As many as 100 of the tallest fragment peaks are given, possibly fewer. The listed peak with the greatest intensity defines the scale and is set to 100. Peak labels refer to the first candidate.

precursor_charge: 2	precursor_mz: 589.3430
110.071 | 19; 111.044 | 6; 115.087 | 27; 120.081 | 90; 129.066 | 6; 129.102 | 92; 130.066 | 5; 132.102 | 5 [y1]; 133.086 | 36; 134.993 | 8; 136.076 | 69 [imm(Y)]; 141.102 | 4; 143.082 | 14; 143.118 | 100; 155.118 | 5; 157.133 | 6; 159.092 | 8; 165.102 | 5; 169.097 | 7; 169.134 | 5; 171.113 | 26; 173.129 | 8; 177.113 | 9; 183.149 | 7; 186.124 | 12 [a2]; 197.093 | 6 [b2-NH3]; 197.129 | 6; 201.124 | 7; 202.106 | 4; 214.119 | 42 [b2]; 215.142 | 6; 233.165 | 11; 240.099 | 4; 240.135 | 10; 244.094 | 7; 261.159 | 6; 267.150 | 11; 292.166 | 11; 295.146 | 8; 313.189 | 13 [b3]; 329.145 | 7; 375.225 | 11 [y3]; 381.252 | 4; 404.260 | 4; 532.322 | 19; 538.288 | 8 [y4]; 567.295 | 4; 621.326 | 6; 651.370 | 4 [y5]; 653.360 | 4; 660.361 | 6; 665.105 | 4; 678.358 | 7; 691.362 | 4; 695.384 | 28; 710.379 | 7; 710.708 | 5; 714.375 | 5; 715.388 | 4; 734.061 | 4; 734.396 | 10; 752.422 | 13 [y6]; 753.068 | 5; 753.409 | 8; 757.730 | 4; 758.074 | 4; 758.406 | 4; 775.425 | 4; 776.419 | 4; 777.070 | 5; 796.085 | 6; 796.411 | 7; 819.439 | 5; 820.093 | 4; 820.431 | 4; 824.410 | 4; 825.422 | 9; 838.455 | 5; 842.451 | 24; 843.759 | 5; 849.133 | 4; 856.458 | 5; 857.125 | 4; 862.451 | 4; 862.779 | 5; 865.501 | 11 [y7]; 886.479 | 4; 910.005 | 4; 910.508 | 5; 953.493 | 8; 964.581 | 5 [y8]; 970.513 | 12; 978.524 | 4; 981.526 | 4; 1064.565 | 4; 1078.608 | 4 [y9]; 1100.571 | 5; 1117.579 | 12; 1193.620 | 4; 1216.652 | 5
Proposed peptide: VNVITLYKDL (99%)
Calculated mass: 1176.6754 Da
Explained intensity: 18%
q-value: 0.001
Neutral mass: 1176.671 Da

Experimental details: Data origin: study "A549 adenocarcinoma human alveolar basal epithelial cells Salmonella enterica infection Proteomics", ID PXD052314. The study's record names Escherichia coli and Homo sapiens. Measurement was carried out with no protease digestion. Instrument and fragmentation method: Orbitrap Exploris 480, HCD.